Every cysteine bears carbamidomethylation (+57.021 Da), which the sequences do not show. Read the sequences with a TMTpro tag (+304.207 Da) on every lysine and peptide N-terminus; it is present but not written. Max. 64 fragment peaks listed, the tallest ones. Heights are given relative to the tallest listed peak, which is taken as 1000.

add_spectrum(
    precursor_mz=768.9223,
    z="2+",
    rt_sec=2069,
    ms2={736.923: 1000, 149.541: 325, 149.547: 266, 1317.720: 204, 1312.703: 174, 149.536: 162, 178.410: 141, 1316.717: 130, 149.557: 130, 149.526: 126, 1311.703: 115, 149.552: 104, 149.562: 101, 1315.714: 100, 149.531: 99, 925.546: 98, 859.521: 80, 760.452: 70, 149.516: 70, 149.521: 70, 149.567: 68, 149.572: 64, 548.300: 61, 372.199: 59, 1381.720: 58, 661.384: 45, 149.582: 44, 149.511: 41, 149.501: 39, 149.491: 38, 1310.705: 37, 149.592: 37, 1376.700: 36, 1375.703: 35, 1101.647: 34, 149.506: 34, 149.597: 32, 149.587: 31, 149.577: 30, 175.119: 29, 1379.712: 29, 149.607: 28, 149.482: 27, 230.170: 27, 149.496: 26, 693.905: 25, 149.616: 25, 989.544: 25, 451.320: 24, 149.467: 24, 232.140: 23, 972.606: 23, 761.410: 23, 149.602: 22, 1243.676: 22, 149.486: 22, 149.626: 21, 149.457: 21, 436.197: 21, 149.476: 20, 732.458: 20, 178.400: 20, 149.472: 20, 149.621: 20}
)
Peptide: GADLVVIEGM[Oxidation]GR [90%]
Elemental formula: C59[13C]7H114N16[15N]2O21S
Theoretical neutral mass: 1535.8302 Da
Matched intensity: 32%
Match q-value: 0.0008
Ion assignments:
m/z 175.119: y_1+
m/z 232.140: y_2+
m/z 372.199: y_4-CH4SO+
m/z 436.197: y_4+
m/z 548.300: b_3+
m/z 661.384: b_4+
m/z 732.458: a_5+
m/z 736.923: precursor-CH4SO++
m/z 760.452: b_5+
m/z 859.521: b_6+
m/z 925.546: y_9-CH4SO+
m/z 972.606: b_7+
m/z 989.544: y_9+
m/z 1101.647: b_8+

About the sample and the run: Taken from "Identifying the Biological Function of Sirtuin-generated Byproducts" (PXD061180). Species of origin: Homo sapiens. The sample: strain: HCT116; material: cell lysate; extract: soluble fraction after 48-58 °C heat gradient; multiplexed treatments: water control, O-acetyl-ADP-ribose, ADP-ribose, nicotinamide, NAD, AMP (1 mM each). Proteins were cut into peptides with trypsin. Fragment spectra were generated by HCD and measured on Orbitrap Fusion Lumos.